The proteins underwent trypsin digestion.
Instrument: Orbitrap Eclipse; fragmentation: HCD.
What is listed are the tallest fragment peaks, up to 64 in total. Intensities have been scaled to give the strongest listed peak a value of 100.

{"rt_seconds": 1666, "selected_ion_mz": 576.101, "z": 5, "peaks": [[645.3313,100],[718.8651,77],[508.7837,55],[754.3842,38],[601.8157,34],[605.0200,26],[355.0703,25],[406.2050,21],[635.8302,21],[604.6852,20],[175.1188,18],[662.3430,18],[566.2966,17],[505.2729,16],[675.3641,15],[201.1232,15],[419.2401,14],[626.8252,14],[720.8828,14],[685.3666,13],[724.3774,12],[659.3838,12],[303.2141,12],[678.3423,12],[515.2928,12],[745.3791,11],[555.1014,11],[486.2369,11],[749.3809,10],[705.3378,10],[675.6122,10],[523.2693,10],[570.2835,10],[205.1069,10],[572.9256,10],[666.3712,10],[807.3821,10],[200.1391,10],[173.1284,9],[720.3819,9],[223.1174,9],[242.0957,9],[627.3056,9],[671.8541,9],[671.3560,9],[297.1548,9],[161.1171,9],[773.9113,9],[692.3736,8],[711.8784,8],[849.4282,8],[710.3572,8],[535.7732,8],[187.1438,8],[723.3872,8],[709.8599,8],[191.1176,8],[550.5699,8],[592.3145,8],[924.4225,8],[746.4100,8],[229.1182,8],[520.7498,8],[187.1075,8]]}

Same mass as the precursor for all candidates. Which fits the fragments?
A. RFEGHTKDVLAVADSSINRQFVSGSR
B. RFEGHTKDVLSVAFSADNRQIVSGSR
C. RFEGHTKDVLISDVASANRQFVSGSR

B, which is RFEGHTKDVLSVAFSADNRQIVSGSR.

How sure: very strong
Peak identities: {"175.12": "y1 +R", "406.21": "y4 +SGS", "505.27": "y5 +V", "746.41": "y7 +QI", "508.78": "y9^2+ +NR", "566.30": "y10^2+ +D", "601.82": "y11^2+ +A", "645.33": "y12^2+ +S", "718.87": "y13^2+ +F", "754.38": "y14^2+ +A", "627.31": "b5", "486.24": "b8^2+ +TKD", "535.77": "b9^2+ +V", "592.31": "b10^2+ +L", "635.83": "b11^2+ +S", "685.37": "b12^2+ +V", "720.88": "b13^2+ +A", "709.86": "y13-H2O^2+", "710.36": "y13-NH3^2+", "745.38": "y14-H2O^2+", "626.83": "b11-H2O^2+", "711.88": "b13-H2O^2+", "173.13": "LS-CO internal", "187.11": "SV internal", "201.12": "LS internal"}